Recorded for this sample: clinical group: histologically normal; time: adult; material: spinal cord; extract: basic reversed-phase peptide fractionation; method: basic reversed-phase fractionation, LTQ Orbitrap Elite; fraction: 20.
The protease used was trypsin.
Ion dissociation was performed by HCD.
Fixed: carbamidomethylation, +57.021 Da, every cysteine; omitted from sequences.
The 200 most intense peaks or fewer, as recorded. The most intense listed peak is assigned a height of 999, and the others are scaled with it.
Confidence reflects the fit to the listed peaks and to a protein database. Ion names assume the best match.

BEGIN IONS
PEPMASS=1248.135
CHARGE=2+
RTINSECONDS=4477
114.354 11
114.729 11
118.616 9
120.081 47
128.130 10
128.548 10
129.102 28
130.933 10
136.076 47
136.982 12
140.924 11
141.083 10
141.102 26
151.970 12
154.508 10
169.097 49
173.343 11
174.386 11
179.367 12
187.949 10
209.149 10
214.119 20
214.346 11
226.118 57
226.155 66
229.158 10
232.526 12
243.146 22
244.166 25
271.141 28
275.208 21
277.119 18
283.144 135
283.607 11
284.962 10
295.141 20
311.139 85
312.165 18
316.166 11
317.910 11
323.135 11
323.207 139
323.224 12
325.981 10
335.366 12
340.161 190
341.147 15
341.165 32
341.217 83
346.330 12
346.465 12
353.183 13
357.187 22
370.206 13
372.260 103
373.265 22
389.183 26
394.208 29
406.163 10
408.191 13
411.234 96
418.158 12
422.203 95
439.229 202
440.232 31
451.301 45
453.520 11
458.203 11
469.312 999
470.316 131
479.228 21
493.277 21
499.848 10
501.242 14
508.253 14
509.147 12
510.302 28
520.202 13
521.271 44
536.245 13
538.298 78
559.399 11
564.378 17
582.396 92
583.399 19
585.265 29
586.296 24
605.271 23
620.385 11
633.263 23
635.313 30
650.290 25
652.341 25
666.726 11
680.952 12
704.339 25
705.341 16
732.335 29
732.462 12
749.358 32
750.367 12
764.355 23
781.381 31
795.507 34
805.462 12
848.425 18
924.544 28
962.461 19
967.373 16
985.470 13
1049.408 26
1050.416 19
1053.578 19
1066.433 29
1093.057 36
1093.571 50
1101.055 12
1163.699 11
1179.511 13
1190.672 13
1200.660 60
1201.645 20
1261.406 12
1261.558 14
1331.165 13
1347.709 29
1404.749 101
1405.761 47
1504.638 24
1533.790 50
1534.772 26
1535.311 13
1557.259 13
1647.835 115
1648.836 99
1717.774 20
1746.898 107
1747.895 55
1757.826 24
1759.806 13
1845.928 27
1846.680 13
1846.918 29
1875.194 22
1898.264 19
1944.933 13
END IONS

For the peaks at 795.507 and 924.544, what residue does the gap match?
The gap comes to 129.037. The residue that fits is glutamate (E), residue mass 129.043.

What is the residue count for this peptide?
22 residues in total.

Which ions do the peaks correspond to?
275.208 [y(2)]; 372.260 [y(3)]; 469.312 [y(4)]; 582.396 [y(5)]; 795.507 [y(7)]; 924.544 [y(8)]; 1053.578 [y(9)]; 1200.660 [y(10)]; 1404.749 [y(12)]; 1533.790 [y(13)]; 1647.835 [y(14)]; 1746.898 [y(15)]; 1093.057 [y(20)++]; 311.139 [b(2)]; 408.191 [b(3)]; 479.228 [b(4)]; 536.245 [b(5)]; 650.290 [b(6)]; 749.358 [b(7)]; 848.425 [b(8)]; 962.461 [b(9)]; 129.102 [y(1)-H2O]; 451.301 [y(4)-H2O]; 633.263 [b(6)-NH3]; 732.335 [b(7)-NH3]; 283.144 [a(2)]; 508.253 [a(5)]; 141.102 [int PA-CO]; 169.097 [int PA]; 214.119 [int NV]; 226.118 [int PAG]; 226.155 [int PK]; 271.141 [int GNV]; 277.119 [int FE]; 295.141 [int FF]; 316.166 [int FPA]; 323.207 [int PPK]; 340.161 [int PAGN]; 370.206 [int GNVV]; 439.229 [int PAGNV]; 520.202 [int FEEN]; 538.298 [int PAGNVV]; 120.081 [immonium F]; 136.076 [immonium Y]; 341.165 [int PAGN isotope]; 373.265 [y(3) isotope]; 440.232 [int PAGNV isotope]; 470.316 [y(4) isotope]; 583.399 [y(5) isotope]; 750.367 [b(7) isotope]; 1405.761 [y(12) isotope]; 1648.836 [y(14) isotope]; 1747.895 [y(15) isotope]

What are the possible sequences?
1) YFPAGNVVNEGFFEENVLPPKK: 99%

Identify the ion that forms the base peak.
It is y(4) at m/z 469.312: the last 4 residues (PPKK), charge 1+.

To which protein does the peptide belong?
Golgi-associated plant pathogenesis-related protein 1 (GLIPR2, Q9H4G4), residues 133 to 154.

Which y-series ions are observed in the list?
y2, y3, y4, y5, y7, y8, y9, y10, y12, y13, y14, y15 and y20.

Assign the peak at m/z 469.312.
The identity of the m/z 469.312 peak is y(4): the last 4 residues (PPKK), charge 1+.